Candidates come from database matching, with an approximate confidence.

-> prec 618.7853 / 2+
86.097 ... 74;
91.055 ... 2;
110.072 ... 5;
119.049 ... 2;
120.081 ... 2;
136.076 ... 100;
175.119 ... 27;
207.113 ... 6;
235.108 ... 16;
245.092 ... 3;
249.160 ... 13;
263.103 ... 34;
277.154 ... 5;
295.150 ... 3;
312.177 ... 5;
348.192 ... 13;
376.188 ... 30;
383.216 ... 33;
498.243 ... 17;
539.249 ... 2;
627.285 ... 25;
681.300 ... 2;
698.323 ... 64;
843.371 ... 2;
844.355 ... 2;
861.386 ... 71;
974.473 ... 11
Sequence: [Formyl]-AYLYAEDAHR
Match confidence: fairly high
PTMs: formylation on the N-terminus | Chemical formula: C55H77N15O18 | Share of listed intensity explained: 98% | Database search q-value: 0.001 | Protein: GTP pyrophosphokinase (relA, O54408) | Residues: 31-40 | Species: Bacillus subtilis | Observed mass: 1235.556 Da
Peak identities: 86.097 [imm(L/I)]; 110.072 [imm(H)]; 136.076 [imm(Y)]; 175.119 [y1]; 235.108 [a2]; 245.092 [b2-H2O]; 249.160 [int. YL-CO]; 263.103 [b2]; 277.154 [int. YL]; 295.150 [y2-NH3]; 312.177 [y2]; 348.192 [a3]; 376.188 [b3]; 383.216 [y3]; 498.243 [y4]; 539.249 [b4]; 627.285 [y5]; 681.300 [y6-NH3]; 698.323 [y6]; 843.371 [y7-H2O]; 844.355 [y7-NH3]; 861.386 [y7]; 974.473 [y8]

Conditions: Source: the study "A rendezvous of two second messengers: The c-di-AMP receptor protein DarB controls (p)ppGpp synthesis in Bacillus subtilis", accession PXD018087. The origin of the sample is Bacillus subtilis subsp. subtilis str. 168. Sample details: strain: 168; material: affinity pull-down eluate; extract: SDS-PAGE gel band, in-gel trypsin digest. Enzyme: trypsin. Method used for fragmentation: HCD.